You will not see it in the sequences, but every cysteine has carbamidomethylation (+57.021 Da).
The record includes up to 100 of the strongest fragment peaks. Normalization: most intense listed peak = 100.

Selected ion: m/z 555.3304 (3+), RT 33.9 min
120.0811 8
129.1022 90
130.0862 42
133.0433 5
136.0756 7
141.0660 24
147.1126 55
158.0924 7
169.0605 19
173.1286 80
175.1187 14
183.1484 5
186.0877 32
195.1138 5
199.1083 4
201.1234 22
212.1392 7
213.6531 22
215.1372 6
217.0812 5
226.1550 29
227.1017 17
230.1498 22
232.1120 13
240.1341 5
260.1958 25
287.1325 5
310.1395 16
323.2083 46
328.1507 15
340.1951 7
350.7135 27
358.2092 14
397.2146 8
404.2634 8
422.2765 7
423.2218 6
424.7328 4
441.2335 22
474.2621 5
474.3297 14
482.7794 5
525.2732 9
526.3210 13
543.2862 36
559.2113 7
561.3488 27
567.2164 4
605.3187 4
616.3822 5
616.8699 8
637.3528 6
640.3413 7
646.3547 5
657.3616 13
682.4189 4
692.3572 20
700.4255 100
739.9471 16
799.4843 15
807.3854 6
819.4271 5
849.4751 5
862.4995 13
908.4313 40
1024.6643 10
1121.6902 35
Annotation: y6 (700.4255), y1-H2O (129.1022), y1 (147.1126), PPK internal (323.2083), y1-NH3 (130.0862), b5 (543.2862), y10 (1121.6902), b2 (186.0877), PK internal (226.1550), y6++ (350.7135), y10++ (561.3488), y2 (260.1958), TK internal (230.1498), PETL internal (441.2335), b2-NH3 (169.0605), PE internal (227.1017), PET-H2O internal (310.1395), y13++ (739.9471), PET internal (328.1507), y7 (799.4843), y4 (474.3297), TKQ internal (358.2092), b5-H2O (525.2732), b4-H2O (397.2146), y11-NH3++ (616.8699), a2 (158.0924), PPKV internal (422.2765), b6 (640.3413), TK-H2O internal (212.1392), TKQ-H2O internal (340.1951), b12-H2O++ (637.3528), TL internal (215.1372), b3 (287.1325), b9++ (482.7794), b12++ (646.3547), PP internal (195.1138), b9-NH3++ (474.2621), y11-H2O++ (616.3822), PE-CO internal (199.1083), y6-H2O (682.4189), b8-NH3++ (424.7328)
Call: ANTKQPPKVPETLLK
Probability correct: 0.99
Formula: C75H130N20O22; Precursor error: +1.5 ppm; Explained intensity: 69%; Backbone bonds with an ion: 10 of 14; Organism: Dreissena polymorpha

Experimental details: Sample source (organism): Dreissena polymorpha. Peptides were generated by digestion with trypsin. Instrument for these spectra: Q Exactive.